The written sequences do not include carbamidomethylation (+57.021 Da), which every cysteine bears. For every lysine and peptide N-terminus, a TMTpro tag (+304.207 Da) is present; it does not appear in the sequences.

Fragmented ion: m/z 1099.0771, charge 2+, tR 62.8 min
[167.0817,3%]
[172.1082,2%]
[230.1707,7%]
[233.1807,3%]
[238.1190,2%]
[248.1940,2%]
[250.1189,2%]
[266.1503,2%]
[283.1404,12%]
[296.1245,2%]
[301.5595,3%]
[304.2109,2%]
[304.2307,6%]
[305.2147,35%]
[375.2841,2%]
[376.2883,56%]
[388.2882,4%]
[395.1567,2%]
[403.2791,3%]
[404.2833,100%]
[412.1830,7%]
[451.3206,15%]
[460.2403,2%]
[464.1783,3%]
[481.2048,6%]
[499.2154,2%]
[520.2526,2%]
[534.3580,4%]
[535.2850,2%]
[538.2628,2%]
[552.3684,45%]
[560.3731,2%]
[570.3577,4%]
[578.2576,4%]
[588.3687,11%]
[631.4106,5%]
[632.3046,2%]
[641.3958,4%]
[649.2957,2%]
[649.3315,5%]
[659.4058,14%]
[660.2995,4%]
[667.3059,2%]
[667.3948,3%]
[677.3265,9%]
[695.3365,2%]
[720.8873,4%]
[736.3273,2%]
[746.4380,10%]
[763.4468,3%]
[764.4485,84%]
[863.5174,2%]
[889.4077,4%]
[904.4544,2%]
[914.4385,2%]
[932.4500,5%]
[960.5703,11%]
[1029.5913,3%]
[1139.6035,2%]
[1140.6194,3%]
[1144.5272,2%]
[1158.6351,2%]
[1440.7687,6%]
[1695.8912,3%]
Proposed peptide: VPSAPGQES(ph)PVPDTK, 99%
Modifications: phosphorylation on S9 | Molecular formula: C81[13C]14H156N19[15N]4O33P | Calculated monoisotopic mass: 2196.1325 Da | Precursor mass error: +3.3 ppm | Explained intensity: 80% | Bonds covered: 9 of 14 | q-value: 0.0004 | Protein: Microtubule-associated protein 1A (Map1a, Q9QYR6) | Species: Mus musculus | Residues whose order the peaks leave open: P2-S3, P5-S9
Fragment annotation: internal PGQ at 283.1404; tag ion at 305.2147; a1 at 376.2883; b1 at 404.2833; internal PGQE at 412.1830; y1 at 451.3206; y2-H2O at 534.3580; internal PSAPGQ at 538.2628; y2 at 552.3684; a3 at 560.3731; b3-H2O at 570.3577; b3 at 588.3687; a4 at 631.4106; b4-H2O at 641.3958; b4 at 659.4058; y3 at 667.3948; y11-H3PO4++ at 720.8873; y4-H2O at 746.4380; y4 at 764.4485; y5 at 863.5174; y6 at 960.5703; y7-H3PO4 at 1029.5913; b9-H3PO4 at 1139.6035; y8-H3PO4 at 1158.6351; y11-H3PO4 at 1440.7687; y14-H3PO4 at 1695.8912

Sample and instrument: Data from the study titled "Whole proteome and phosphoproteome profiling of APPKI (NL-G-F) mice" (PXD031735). Material from Mus musculus was analysed. Recorded for this sample: material: brain. The digesting enzyme was trypsin. Instrument = Q Exactive HF; fragmentation = HCD.